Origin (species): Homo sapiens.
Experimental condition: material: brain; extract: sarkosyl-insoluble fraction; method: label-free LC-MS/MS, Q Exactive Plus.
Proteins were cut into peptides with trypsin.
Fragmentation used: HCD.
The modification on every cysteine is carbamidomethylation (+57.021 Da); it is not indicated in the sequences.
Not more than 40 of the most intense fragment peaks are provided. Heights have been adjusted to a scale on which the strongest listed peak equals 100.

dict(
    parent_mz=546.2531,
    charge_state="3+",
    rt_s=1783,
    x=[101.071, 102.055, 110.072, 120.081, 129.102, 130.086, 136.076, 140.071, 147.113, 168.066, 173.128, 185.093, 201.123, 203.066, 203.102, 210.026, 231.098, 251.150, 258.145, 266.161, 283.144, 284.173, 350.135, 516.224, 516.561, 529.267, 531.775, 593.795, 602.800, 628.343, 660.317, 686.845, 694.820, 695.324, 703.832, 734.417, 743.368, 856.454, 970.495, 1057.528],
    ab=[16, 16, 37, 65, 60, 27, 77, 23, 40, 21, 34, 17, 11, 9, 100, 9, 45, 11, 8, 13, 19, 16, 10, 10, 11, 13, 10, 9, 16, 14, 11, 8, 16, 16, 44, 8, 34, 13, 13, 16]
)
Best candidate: TESDFSNLDSEKHK
Probability: 99%
PTMs: none
Chemical formula: C68H105N19O28
Calculated monoisotopic mass: 1635.7376 Da
Intensity explained: 70%
Bonds covered: 10 of 13
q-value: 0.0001
Protein: tRNA N(3)-cytidine methyltransferase METTL8, mitochondrial (METTL8, Q9H825)
Protein positions: 169-182
Protein's organism: Homo sapiens
What each peak is: 102.055 [imm E]; 110.072 [imm H]; 120.081 [imm F]; 129.102 [y1-H2O]; 130.086 [y1-NH3]; 147.113 [y1]; 203.066 [int. SD]; 203.102 [a2]; 231.098 [b2]; 258.145 [int. EK]; 266.161 [y2-H2O]; 284.173 [y2]; 350.135 [int. SDF]; 529.267 [y9++]; 593.795 [y10-H2O++]; 602.800 [y10++]; 628.343 [y5]; 660.317 [y11++]; 694.820 [y12-H2O++]; 695.324 [y12-NH3++]; 703.832 [y12++]; 743.368 [y6]; 856.454 [y7]; 970.495 [y8]; 1057.528 [y9]